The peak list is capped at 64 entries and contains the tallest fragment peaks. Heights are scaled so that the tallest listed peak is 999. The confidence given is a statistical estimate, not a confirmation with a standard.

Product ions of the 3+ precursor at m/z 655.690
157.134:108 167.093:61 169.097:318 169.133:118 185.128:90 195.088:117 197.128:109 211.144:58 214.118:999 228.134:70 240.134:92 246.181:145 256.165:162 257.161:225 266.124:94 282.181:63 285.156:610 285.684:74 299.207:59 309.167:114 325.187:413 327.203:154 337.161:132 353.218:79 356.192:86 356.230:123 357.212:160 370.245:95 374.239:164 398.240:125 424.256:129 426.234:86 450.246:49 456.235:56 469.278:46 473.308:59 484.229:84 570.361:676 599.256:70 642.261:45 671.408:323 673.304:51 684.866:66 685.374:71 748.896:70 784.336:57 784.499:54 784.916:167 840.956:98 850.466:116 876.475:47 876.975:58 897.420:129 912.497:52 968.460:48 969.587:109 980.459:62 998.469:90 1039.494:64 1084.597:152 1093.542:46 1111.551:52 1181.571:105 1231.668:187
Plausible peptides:
* AAAAIAAGHFDGQITPVQVK (secure, 99%)
Modifications: none
Elemental formula: C88H141N25O26
Monoisotopic mass: 1964.0480 Da
Explained intensity: 75%
Bond coverage: 13 of 19
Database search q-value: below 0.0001
Residues whose order the peaks leave open: A7-G8, D11-Q13, V19-K20
Fragment assignments:
157.134 108 AI-CO internal
167.093 61 GH-CO internal
169.097 318 unknown
169.133 118 PV-CO internal
185.128 90 AI internal
195.088 117 GH internal
197.128 109 PV internal
211.144 58 unknown
214.118 999 b(3)
228.134 70 VQ internal
240.134 92 unknown
246.181 145 y(2)
256.165 162 AAI internal
257.161 225 a(4)
266.124 94 AGH internal
282.181 63 unknown
285.156 610 b(4)
285.684 74 y(5)^2
299.207 59 unknown
309.167 114 unknown
325.187 413 PVQ internal
327.203 154 y(6)-H2O^2
337.161 132 AAGH internal
353.218 79 unknown
356.192 86 unknown
356.230 123 y(3)-H2O
357.212 160 y(3)-NH3
370.245 95 a(5)
374.239 164 y(3)
398.240 125 b(5)
424.256 129 PVQV internal
426.234 86 TPVQ internal
450.246 49 unknown
456.235 56 unknown
469.278 46 b(6)
473.308 59 y(4)
484.229 84 unknown
570.361 676 y(5)
599.256 70 unknown
642.261 45 unknown
671.408 323 y(6)
673.304 51 unknown
684.866 66 y(12)^2
685.374 71 y(12)^2 iso1
748.896 70 y(14)^2
784.336 57 unknown
784.499 54 y(7)
784.916 167 unknown
840.956 98 y(16)^2
850.466 116 unknown
876.475 47 y(17)^2
876.975 58 y(17)^2 iso1
897.420 129 unknown
912.497 52 unknown
968.460 48 unknown
969.587 109 unknown
980.459 62 unknown
998.469 90 unknown
1039.494 64 unknown
1084.597 152 y(10)
1093.542 46 unknown
1111.551 52 unknown
1181.571 105 b(13)
1231.668 187 y(11)

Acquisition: The study covers Alteromonas macleodii and Ruegeria pomeroyi DSS-3. Recorded for this sample: strain: DSS-3; material: cells; medium: glucose + acetate. Peptides were produced with trypsin as the protease. Instrument = Orbitrap Fusion.